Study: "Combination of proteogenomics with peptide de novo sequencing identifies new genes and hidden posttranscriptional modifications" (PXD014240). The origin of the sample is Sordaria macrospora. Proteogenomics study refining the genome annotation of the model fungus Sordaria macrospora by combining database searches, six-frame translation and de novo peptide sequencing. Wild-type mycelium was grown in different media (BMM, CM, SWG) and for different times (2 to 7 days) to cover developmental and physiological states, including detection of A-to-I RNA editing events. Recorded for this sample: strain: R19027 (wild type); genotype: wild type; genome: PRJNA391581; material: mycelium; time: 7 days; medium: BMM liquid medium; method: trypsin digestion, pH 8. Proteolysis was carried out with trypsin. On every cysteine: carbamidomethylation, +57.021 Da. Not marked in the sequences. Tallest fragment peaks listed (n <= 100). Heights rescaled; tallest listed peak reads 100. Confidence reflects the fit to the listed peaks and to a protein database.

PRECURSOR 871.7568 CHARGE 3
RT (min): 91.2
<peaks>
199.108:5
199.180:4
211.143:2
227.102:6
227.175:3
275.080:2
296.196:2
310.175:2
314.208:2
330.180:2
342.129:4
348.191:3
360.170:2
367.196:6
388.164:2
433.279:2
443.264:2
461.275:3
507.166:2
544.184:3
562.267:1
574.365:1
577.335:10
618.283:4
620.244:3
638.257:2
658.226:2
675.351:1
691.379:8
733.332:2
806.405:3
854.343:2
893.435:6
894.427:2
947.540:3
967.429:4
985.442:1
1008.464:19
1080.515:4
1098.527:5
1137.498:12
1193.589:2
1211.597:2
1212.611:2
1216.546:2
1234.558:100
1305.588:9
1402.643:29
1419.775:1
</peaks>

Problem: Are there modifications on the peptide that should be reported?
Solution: Modifications to report: none.

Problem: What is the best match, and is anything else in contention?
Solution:
1) ILSFLSYCGGLPAPEDSDNPLGYK (confidence 99%)

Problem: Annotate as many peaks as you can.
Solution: {"199.11": "int PE-CO", "199.18": "a2", "211.14": "int LP", "227.10": "int PE", "227.18": "b2", "275.08": "int CGG", "296.20": "b3-H2O", "310.18": "y2", "314.21": "b3", "330.18": "int LSF-H2O", "342.13": "int PED", "348.19": "int LSF", "367.20": "y3", "388.16": "int CGGL", "433.28": "a4", "443.26": "b4-H2O", "461.28": "b4", "544.18": "int PEDSD", "574.37": "b5", "577.34": "y5", "658.23": "int PEDSDN", "691.38": "y6", "806.41": "y7", "893.44": "y8", "1008.46": "y9", "1080.52": "b10-H2O", "1098.53": "b10", "1137.50": "y10", "1193.59": "b11-H2O", "1211.60": "b11", "1216.55": "y11-H2O", "1234.56": "y11", "1305.59": "y12", "1402.64": "y13"}

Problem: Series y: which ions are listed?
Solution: y2, y3, y5, y6, y7, y8, y9, y10, y11, y12 and y13.